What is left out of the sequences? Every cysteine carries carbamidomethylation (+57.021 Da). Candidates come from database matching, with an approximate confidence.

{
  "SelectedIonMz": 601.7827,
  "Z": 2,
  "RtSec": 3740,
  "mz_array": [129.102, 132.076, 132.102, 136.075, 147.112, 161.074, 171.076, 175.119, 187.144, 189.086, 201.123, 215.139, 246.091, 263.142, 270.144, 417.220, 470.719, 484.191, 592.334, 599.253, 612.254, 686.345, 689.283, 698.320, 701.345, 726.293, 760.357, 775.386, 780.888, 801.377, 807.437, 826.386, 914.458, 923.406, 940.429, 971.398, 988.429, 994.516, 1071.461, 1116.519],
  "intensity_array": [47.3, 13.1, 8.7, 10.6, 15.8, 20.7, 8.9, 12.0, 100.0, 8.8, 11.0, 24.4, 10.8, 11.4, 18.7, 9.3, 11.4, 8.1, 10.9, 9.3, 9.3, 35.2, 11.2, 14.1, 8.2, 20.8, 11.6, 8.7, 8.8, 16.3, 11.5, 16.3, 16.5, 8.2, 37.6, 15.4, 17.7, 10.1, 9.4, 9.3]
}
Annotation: 132.102 y1+, 263.142 y2+, 988.429 y8+, 215.139 b2+, 599.253 b5+, 698.320 b6+, 826.386 b7+, 940.429 b8+, 470.719 b8++, 1071.461 b9+, 971.398 y8-NH3+, 923.406 b8-NH3+, 187.144 a2+, 246.091 int(NM)
Peptide call: TICSHVQNMI
Confidence: 0.99
Theoretical neutral mass: 1201.5584 Da | Error: -6.2 ppm | Matched intensity: 44% | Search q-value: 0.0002 | Measured neutral mass: 1201.551 Da | Peptide ends: one end was not made by the enzyme

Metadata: The sample was obtained from Cricetulus griseus. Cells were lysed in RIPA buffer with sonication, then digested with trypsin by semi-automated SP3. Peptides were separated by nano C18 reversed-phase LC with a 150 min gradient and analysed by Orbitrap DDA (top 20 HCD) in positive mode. Conditions of this sample: strain: CHO-K1 (monoclonal antibody producing); material: cells; medium: SFM-II; treatment: 37 °C (no shift). Protein cleavage by trypsin. MS instrument: Orbitrap Eclipse | fragmentation: HCD.